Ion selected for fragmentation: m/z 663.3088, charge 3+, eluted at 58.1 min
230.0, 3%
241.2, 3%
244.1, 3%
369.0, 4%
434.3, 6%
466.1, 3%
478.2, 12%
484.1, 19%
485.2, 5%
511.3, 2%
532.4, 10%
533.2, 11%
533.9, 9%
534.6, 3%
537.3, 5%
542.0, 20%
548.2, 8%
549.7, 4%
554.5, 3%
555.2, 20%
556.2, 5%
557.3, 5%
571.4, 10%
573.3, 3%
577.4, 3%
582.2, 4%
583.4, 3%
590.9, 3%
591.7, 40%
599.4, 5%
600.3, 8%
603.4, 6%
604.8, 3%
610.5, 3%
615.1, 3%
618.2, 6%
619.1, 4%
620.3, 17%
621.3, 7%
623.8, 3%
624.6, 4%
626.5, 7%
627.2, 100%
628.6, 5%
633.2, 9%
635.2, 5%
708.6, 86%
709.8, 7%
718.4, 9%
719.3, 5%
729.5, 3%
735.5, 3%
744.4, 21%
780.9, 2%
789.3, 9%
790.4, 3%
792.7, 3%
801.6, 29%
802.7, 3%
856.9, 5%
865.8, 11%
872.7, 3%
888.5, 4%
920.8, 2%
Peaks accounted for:
  627.2 y12++
  708.6 y13++
  591.7 y11++
  801.6 y15++
  555.2 b5-H2O+
  542.0 y10++
  484.1 b4-H2O+
  620.3 y17+++
  478.2 y9++
  865.8 y16++
  533.2 y10-NH3++ or y10-H2O++
  789.3 b7-H2O+
  790.4 b7-H2O+ M+1
  573.3 b5+
Top candidate: EEQDAYAVQSNEHGIAAR
Conf.: 0.99
Lower-ranked matches: none
Error: +0.7 ppm; Intensity explained: 60%; Bonds covered: 8 of 17; Measured neutral mass: 1986.905 Da; Residues the ladder does not order: D4-A5, S10-R18

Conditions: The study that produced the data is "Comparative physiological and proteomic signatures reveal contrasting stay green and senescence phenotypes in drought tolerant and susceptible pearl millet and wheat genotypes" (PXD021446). The study's record names Triticum aestivum and [Pennisetum] glaucum subsp. monodii. Sample conditions: extract: total protein, SDS-PAGE pre-fractionated, in-gel tryptic digest. Digestion: trypsin. Mass spectrometer LTQ Orbitrap Elite, fragmentation CID. MS2 resolution: low (0.5 m/z tolerance).